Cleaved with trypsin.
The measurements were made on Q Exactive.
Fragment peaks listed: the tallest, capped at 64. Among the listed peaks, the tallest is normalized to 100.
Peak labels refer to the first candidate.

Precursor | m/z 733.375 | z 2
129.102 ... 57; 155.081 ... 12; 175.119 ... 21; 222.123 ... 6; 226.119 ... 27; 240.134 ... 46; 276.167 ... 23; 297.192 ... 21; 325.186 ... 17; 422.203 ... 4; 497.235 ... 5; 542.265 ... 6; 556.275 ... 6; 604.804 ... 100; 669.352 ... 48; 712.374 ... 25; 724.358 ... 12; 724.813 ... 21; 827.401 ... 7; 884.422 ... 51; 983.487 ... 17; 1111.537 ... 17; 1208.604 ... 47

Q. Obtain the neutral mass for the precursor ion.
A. 1464.735 Da = 2 × (m/z − 1.00728).

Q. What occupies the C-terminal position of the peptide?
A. Arginine, written R.

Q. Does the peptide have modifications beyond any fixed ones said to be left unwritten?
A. No modification to report.

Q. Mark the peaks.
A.
y1 +R 175.119
y2 +T 276.167
y4 +HE 542.265
y6 +AV 712.374
y7 +D 827.401
y8 +G 884.422
y9 +V 983.487
y11 +GA 1111.537
y11^2+ 556.275
y12 +P 1208.604
y12^2+ 604.804
b2-18 240.134
precursor-18^2+ 724.358
PG internal 155.081
PGA internal 226.119
PGAV internal 325.186
PGAVGD internal 497.235

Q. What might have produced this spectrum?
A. EKPGAVGDAVHETR
Certainty: 99%
Other contenders: -

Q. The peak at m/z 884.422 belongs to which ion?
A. Peak m/z 884.422 -> y8: the last 8 residues (GDAVHETR), charge 1+.